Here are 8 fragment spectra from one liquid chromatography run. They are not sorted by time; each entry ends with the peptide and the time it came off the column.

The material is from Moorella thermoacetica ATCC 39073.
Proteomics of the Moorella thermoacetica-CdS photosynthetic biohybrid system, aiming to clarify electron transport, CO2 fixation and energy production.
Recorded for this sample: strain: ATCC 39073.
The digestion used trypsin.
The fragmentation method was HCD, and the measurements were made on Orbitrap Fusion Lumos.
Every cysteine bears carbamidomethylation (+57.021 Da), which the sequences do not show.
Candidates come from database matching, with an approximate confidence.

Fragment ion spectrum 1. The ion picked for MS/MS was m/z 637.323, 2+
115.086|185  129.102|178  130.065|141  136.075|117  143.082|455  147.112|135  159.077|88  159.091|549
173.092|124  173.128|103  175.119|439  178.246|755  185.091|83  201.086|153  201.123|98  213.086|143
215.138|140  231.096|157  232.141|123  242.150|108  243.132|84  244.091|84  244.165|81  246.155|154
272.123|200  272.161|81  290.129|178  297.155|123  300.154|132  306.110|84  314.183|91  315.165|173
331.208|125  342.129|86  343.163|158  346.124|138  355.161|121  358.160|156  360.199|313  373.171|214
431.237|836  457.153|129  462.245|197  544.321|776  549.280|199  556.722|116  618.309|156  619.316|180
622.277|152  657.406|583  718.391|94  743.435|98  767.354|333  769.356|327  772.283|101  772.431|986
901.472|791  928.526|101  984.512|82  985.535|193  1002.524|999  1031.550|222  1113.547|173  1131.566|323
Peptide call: AAETEDLLANAR (high, 99%)
Peak assignments:
115.09	a(2)
143.08	b(2)
173.09	int. AE-CO
175.12	y(1)
201.09	int. AE
213.09	int. ET-H2O
231.10	int. ET
246.16	y(2)
272.12	b(3)
346.12	int. TED
355.16	b(4)-H2O
358.16	int. EDL
360.20	y(3)
373.17	b(4)
431.24	y(4)
544.32	y(5)
657.41	y(6)
772.43	y(7)
901.47	y(8)
984.51	y(9)-H2O
1002.52	y(9)
1113.55	y(10)-H2O
1131.57	y(10)
Retention time: 44.9 min

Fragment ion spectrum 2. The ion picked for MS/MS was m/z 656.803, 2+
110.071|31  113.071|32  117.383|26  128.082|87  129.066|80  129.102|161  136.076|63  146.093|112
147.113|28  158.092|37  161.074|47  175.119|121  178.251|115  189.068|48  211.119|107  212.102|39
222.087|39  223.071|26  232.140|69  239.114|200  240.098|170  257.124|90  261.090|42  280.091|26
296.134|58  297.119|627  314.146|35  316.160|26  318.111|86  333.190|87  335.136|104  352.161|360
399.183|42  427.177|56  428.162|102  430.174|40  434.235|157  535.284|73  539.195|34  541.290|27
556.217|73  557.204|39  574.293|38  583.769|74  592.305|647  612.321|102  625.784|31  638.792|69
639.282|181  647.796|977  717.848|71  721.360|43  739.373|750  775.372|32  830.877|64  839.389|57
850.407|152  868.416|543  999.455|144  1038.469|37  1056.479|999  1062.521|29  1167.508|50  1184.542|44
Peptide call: QQGMEFGTTTGR (high, 99%)
Peak assignments:
158.09	y(1)-NH3
161.07	int. GM-CO
175.12	y(1)
189.07	int. GM
232.14	y(2)
239.11	b(2)-H2O
240.10	b(2)-NH3
257.12	b(2)
261.09	int. ME
296.13	b(3)-H2O
297.12	b(3)-NH3
314.15	b(3)
316.16	y(3)-NH3
318.11	int. GME
333.19	y(3)
427.18	b(4)-H2O
428.16	b(4)-NH3
434.24	y(4)
535.28	y(5)
556.22	b(5)-H2O
557.20	b(5)-NH3
574.29	y(6)-H2O
583.77	y(11)-H2O++
592.31	y(6)
647.80	parent-H2O++
721.36	y(7)-H2O
739.37	y(7)
850.41	y(8)-H2O
868.42	y(8)
999.46	y(9)
1038.47	y(10)-H2O
1056.48	y(10)
1167.51	y(11)-NH3
1184.54	y(11)
Retention time: 32.3 min

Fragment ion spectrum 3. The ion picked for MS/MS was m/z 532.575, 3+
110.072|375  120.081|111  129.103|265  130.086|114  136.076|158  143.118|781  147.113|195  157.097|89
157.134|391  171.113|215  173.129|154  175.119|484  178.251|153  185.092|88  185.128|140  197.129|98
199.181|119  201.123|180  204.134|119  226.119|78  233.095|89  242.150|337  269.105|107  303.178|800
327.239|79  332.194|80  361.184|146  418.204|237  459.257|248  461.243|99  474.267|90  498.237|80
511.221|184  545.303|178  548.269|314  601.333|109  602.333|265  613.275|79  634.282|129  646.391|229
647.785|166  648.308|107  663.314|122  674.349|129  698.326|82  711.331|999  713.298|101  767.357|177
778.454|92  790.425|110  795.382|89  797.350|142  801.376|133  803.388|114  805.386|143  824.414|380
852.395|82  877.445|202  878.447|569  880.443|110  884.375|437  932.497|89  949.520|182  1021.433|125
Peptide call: GLMTTAHSYTN(+0.98)DQR (high, 98%)
Peak assignments:
110.07	immonium H
136.08	immonium Y
143.12	a(2)
171.11	b(2)
175.12	y(1)
303.18	y(2)
418.20	y(3)
511.22	y(8)++
634.28	y(5)
647.79	y(11)++
713.30	y(12)++
797.35	y(6)
884.38	y(7)
1021.43	y(8)
Retention time: 29.3 min

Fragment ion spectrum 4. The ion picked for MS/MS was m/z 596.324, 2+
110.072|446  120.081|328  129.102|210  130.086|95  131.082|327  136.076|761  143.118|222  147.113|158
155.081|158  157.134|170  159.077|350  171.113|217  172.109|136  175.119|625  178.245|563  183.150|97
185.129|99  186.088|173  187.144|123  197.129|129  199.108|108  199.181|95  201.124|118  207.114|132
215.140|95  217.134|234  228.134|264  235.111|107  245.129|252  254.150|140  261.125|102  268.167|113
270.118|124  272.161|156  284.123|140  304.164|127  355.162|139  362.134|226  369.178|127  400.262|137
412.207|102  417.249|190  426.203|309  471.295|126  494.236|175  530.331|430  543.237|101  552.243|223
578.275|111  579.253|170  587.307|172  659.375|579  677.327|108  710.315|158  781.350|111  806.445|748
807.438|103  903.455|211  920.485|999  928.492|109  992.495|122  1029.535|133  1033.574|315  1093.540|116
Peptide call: SALNFEILER (high, 99%)
Peak assignments:
120.08	immonium F
131.08	a(2)
157.13	int. AL-CO
159.08	b(2)
175.12	y(1)
185.13	int. AL
228.13	int. LN
254.15	b(3)-H2O
272.16	b(3)
304.16	y(2)
369.18	b(4)-NH3
417.25	y(3)
530.33	y(4)
659.38	y(5)
806.45	y(6)
903.46	y(7)-NH3
920.49	y(7)
1033.57	y(8)
Retention time: 82.3 min

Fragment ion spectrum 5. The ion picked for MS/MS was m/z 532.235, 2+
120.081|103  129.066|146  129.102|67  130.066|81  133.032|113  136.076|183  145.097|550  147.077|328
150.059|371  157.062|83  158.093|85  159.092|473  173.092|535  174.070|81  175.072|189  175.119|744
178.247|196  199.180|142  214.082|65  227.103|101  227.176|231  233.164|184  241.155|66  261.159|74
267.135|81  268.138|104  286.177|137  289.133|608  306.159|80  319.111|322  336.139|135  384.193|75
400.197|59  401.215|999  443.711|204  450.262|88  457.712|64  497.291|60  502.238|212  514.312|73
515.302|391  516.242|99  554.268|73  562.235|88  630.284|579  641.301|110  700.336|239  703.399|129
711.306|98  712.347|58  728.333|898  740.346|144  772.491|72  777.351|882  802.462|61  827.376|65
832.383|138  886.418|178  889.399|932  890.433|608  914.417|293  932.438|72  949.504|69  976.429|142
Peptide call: SSGNRPEWM (high, 99%)
Peak assignments:
147.08	a(2)
150.06	y(1)
157.06	b(2)-H2O
159.09	immonium W
175.07	b(2)
214.08	b(3)-H2O
336.14	y(2)
457.71	b(8)++
502.24	b(5)
562.24	y(4)
700.34	a(7)
711.31	b(7)-NH3
728.33	b(7)
832.38	y(6)
886.42	a(8)
889.40	y(7)
914.42	b(8)
976.43	y(8)
Retention time: 39.3 min

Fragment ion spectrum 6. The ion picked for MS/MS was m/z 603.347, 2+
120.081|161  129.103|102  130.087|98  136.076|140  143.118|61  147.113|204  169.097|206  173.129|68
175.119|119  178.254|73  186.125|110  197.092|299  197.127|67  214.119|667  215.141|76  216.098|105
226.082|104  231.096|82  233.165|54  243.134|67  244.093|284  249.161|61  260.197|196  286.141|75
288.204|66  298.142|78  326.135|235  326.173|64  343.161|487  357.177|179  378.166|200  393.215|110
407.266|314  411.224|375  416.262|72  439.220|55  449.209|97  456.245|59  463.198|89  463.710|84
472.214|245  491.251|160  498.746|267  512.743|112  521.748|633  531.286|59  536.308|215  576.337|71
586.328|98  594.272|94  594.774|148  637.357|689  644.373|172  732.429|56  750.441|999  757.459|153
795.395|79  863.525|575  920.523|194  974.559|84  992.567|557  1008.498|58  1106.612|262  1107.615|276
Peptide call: VNELLTEFLK (fairly high, 90%)
Peak assignments:
120.08	immonium F
129.10	y(1)-H2O
130.09	y(1)-NH3
147.11	y(1)
186.13	a(2)
197.09	b(2)-NH3
197.13	int. LT-H2O
214.12	b(2)
215.14	int. LT
216.10	int. NE-CO
226.08	int. NE-H2O
231.10	int. TE
243.13	int. EL
244.09	int. NE
260.20	y(2)
326.14	b(3)-NH3
343.16	b(3)
357.18	int. NEL
378.17	int. TEF
407.27	y(3)
439.22	b(4)-NH3
456.25	b(4)
491.25	int. LTEF
536.31	y(4)
637.36	y(5)
732.43	y(6)-H2O
750.44	y(6)
863.53	y(7)
974.56	y(8)-H2O
992.57	y(8)
1106.61	y(9)
1107.62	y(9) iso1
Retention time: 95.4 min

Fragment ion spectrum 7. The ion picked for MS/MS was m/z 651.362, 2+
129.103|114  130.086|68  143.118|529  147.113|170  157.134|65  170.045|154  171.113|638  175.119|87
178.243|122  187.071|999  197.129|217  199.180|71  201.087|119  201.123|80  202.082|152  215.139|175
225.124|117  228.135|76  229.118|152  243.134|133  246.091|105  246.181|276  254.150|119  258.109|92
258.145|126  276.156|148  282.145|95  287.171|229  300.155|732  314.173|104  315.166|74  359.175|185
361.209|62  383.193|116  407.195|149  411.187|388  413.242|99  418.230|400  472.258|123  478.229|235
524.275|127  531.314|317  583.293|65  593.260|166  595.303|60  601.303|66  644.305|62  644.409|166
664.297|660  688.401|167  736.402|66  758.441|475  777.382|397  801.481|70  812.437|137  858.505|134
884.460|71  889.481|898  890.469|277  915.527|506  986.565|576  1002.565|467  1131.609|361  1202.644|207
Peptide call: VAEIMNLIGDVK (high, 99%)
Peak assignments:
129.10	y(1)-H2O
130.09	y(1)-NH3
143.12	a(2)
147.11	y(1)
171.11	b(2)
201.09	int. AE
215.14	int. EI-CO
225.12	int. EI-H2O
228.14	int. NL
243.13	int. EI
246.09	int. MN
246.18	y(2)
282.15	b(3)-H2O
300.16	b(3)
314.17	int. AEI
359.18	int. IMN
361.21	y(3)
413.24	b(4)
418.23	y(4)
472.26	int. IMNL
531.31	y(5)
758.44	y(7)
889.48	y(8)
1002.57	y(9)
1131.61	y(10)
1202.64	y(11)
Retention time: 91.3 min

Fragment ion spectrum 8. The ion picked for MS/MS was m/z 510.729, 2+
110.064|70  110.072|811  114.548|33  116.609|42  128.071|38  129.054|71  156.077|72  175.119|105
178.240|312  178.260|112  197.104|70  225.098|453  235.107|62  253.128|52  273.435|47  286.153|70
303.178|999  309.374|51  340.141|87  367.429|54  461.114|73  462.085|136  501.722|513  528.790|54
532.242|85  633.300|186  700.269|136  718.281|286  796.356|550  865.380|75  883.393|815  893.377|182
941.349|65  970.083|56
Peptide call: HSYTNDQR (high, 99%)
Peak assignments:
110.07	immonium H
175.12	y(1)
197.10	a(2)
225.10	b(2)
286.15	y(2)-NH3
303.18	y(2)
501.72	parent-H2O++
532.24	y(4)
633.30	y(5)
700.27	b(6)-H2O
718.28	b(6)
796.36	y(6)
865.38	y(7)-H2O
883.39	y(7)
Retention time: 8.6 min